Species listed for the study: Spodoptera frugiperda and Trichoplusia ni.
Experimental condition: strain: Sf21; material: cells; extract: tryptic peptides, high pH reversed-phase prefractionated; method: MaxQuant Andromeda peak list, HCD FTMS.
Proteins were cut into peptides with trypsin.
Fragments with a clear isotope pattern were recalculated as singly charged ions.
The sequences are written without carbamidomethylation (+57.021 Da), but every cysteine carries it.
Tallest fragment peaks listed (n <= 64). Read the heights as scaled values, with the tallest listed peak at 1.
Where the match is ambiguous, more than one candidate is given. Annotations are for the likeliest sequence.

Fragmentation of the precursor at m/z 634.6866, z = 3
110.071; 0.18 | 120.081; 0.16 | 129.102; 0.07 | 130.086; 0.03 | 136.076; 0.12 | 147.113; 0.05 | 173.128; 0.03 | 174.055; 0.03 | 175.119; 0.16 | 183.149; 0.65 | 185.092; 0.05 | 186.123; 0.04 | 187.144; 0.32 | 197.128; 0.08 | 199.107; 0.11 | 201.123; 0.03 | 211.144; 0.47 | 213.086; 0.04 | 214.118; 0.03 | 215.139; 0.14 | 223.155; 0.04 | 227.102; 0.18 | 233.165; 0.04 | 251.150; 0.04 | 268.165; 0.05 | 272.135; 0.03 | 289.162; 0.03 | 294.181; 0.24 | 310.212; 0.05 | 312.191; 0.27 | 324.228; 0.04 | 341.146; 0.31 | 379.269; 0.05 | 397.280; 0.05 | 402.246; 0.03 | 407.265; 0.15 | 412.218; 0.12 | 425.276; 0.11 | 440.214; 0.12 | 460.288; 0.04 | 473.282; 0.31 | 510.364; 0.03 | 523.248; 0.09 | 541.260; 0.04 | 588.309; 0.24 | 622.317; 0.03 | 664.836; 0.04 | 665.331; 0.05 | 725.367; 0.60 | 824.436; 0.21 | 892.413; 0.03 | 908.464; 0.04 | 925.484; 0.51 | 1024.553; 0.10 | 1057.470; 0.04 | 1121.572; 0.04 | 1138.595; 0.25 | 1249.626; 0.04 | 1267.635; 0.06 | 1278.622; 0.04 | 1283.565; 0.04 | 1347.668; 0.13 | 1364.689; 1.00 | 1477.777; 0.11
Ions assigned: y1+ (175.119) | y2+ (289.162) | y3+ (402.246) | y4+ (473.282) | y5+ (588.309) | y6+ (725.367) | y7+ (824.436) | y8+ (925.484) | y9+ (1024.553) | y10+ (1138.595) | y11+ (1267.635) | y12+ (1364.689) | y13+ (1477.777) | b2+ (211.144) | b3+ (324.228) | b4+ (425.276) | y2-NH3+ (272.135) | y8-NH3+ (908.464) | y10-NH3+ (1121.572) | y11-H2O+ (1249.626) | y12-NH3+ (1347.668) | b4-H2O+ (407.265) | a2+ (183.149) | a4+ (397.280) | internal VT-CO (173.128) | internal NV-CO (186.123) | internal LT-CO (187.144) | internal LT-H2O (197.128) | internal PE-CO (199.107) | internal VT (201.123) | internal NV (214.118) | internal LT (215.139) | internal PE (227.102) | internal PLT-H2O (294.181) | internal PLT (312.191) | internal PEN (341.146) | internal PENV (440.214) | internal PENVT (541.260) | imm(H) (110.071)
Possible peptides:
  LPLTLPENVTVHDALNR | confident
Monoisotopic mass: 1901.0371 Da; Share of listed intensity explained: 85%; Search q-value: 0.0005